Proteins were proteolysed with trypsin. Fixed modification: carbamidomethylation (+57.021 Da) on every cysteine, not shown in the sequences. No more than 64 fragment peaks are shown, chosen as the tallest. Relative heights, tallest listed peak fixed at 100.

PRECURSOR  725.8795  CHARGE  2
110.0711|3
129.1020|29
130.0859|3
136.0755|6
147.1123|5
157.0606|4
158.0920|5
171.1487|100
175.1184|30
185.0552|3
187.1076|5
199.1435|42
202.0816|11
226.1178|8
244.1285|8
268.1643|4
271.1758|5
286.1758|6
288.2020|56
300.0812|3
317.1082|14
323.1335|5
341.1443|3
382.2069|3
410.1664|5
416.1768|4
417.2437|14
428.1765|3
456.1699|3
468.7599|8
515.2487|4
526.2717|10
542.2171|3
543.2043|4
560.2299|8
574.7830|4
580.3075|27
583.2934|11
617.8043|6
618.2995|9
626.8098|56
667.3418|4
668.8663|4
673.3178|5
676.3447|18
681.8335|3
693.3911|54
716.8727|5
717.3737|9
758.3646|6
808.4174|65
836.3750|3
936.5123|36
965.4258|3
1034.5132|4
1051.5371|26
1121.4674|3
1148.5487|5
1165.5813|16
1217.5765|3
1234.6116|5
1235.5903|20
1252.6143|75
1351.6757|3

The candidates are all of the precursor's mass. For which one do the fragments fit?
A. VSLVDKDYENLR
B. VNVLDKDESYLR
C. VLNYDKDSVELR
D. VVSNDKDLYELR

VVSNDKDLYELR, candidate D. b and y ions matched: 5 for A, 5 for B, 6 for C and 21 for D.

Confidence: confident
Fragment ions:
mz,ion
136.0755,Y immonium
158.0920,y1-NH3
171.1487,a2
175.1184,y1
187.1076,int(VS)
199.1435,b2
202.0816,int(SN)
244.1285,int(DK)
268.1643,b3-H2O
271.1758,y2-NH3
286.1758,b3
288.2020,y2
317.1082,int(SND)
382.2069,b4-H2O
416.1768,int(VSND)
417.2437,y3
468.7599,y7++
515.2487,b5
526.2717,y8++
574.7830,y9-NH3++
580.3075,y4
583.2934,y9++
617.8043,y10-H2O++
618.2995,y10-NH3++
626.8098,y10++
667.3418,y11-H2O++
676.3447,y11++
693.3911,y5
716.8727,p-H2O++
717.3737,p-H2O++ M+1
758.3646,b7
808.4174,y6
936.5123,y7
1034.5132,b9
1051.5371,y8
1148.5487,y9-NH3
1165.5813,y9
1234.6116,y10-H2O
1235.5903,y10-NH3
1252.6143,y10
1351.6757,y11